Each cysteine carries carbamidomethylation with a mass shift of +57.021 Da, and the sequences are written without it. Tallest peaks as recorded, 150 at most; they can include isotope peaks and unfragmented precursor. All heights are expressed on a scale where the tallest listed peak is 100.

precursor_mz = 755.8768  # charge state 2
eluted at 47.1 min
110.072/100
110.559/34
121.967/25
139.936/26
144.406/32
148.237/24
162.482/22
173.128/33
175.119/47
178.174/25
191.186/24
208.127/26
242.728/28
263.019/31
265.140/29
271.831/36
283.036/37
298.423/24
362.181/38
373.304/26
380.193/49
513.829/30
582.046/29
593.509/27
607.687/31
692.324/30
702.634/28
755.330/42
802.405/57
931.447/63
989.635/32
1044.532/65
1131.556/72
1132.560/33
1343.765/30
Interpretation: EIHSLEEVNAVDR
Estimated confidence: fairly confident
Modified residues: none; Formula: C63H103N19O24; Calculated mass: 1509.7423 Da; Error: -2.2 ppm; Cleavages seen: 5 of 12; Source protein: Endoplasmic reticulum protein 44 (ERP44, A0A671UG09); Protein positions: 147-159; Protein's organism: Sparus aurata; Measured neutral mass: 1509.739 Da; Stretches of unproven order: E1-H3, E7-D12
Fragment ions: 110.072 imm H; 175.119 y1; 362.181 b3-H2O; 380.193 b3; 802.405 y7; 931.447 y8; 1044.532 y9; 1131.556 y10; 1132.560 y10 iso1

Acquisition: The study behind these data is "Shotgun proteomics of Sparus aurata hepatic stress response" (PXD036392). The sample originates from Sparus aurata. Conditions of this sample: material: liver; trial: hypoxia; time: 48 h. Peptides were produced with trypsin as the protease. Spectra from Q Exactive.